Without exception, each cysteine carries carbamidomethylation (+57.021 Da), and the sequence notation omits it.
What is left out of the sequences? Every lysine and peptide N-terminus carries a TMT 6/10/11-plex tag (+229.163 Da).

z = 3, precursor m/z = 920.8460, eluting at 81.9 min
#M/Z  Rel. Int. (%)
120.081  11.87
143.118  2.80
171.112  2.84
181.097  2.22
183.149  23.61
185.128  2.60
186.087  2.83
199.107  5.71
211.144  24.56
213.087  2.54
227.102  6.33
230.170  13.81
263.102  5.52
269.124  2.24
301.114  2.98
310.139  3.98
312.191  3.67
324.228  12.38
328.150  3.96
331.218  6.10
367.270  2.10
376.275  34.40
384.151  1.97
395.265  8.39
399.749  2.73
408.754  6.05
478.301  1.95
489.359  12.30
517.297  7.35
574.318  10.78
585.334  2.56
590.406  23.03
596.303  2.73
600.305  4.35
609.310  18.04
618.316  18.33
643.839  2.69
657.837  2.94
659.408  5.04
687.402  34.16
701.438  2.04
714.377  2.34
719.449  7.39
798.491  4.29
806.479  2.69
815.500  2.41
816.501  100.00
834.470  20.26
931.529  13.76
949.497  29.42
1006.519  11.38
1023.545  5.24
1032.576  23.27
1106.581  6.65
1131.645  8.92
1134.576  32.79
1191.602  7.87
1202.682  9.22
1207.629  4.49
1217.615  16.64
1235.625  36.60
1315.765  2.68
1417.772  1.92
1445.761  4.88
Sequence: TWGLFDGQTPLLAVTDPETIK
Confidence: 99%
Monoisotopic mass: 2759.5151 Da
Bond coverage: 19 of 20
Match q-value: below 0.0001
Source protein: Cytochrome P450 3A11 (Cyp3a11, Q64459)
Residues: 71-91
Order taken from the database: P10-L11
Peak assignments: 120.081: immonium F, 143.118: GL-28 internal, 171.112: GL internal, 181.097: TP-18 internal, 183.149: PL-28 internal, 185.128: LA internal, 186.087: GQ internal, 199.107: TP internal, 211.144: PL internal, 213.087: DP internal, 227.102: PE internal, 230.170: whole tag, 263.102: FD internal, 301.114: DGQ internal, 310.139: PET-18 internal, 312.191: TPL internal, 324.228: PLL internal, 328.150: PET internal, 331.218: b1, 376.275: y1, 395.265: PLLA internal, 399.749: y5-18(2+), 408.754: y5(2+), 489.359: y2, 517.297: b2, 574.318: b3, 590.406: y3, 659.408: a4, 687.402: b4, 701.438: y4-18, 719.449: y4, 798.491: y5-18, 806.479: a5, 816.501: y5, 834.470: b5, 931.529: y6, 949.497: b6, 1006.519: b7, 1032.576: y7, 1106.581: a8, 1131.645: y8, 1134.576: b8, 1202.682: y9, 1207.629: a9, 1217.615: b9-18, 1235.625: b9, 1315.765: y10, 1417.772: a11, 1445.761: b11

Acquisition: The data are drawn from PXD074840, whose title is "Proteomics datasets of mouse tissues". The sample originates from Mus musculus. Sample details: strain: C57BL/6N; sex: male and female mixed in TMT set. Proteins were digested with trypsin. Instrument: Orbitrap Exploris 240; fragmentation: HCD.